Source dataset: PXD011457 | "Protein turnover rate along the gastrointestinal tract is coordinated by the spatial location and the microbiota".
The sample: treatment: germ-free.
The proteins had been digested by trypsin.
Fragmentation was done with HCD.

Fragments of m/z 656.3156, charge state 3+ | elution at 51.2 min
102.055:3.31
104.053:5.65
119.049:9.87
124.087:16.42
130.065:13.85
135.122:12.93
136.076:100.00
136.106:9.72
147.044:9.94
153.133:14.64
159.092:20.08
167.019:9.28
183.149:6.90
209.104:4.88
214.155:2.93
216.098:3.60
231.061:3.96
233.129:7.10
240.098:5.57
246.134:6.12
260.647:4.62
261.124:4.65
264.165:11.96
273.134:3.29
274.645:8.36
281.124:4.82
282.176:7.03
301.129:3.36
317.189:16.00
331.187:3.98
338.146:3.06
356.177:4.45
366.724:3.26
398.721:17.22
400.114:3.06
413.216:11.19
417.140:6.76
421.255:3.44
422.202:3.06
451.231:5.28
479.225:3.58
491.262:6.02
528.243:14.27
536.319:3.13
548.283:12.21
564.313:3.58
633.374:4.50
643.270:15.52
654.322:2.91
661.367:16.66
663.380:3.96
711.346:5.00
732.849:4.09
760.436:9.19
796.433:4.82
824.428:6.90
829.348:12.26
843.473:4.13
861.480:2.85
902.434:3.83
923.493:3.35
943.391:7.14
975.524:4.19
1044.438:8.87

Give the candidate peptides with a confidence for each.
YPIEHGIITNWDDMEK[Label:13C(6)]
Estimated confidence: firm

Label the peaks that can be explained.
y1 (153.13), y2 (282.18), y3 (413.22), y4 (528.24), y5 (643.27), y6 (829.35), y7 (943.39), y8 (1044.44), y12++ (732.85), y15++ (902.43), b2 (261.12), b8 (923.49), y1-H2O (135.12), y1-NH3 (136.11), y2-H2O (264.17), b11-NH3++ (654.32), b12-H2O++ (711.35), a2 (233.13), internal TN (216.10), internal DD (231.06), internal NW-CO (273.13), internal NW (301.13), internal WDD (417.14), internal HGII (421.26), E immonium (102.06), M immonium (104.05), Y immonium (136.08), W immonium (159.09)

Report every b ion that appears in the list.
b2 and b8.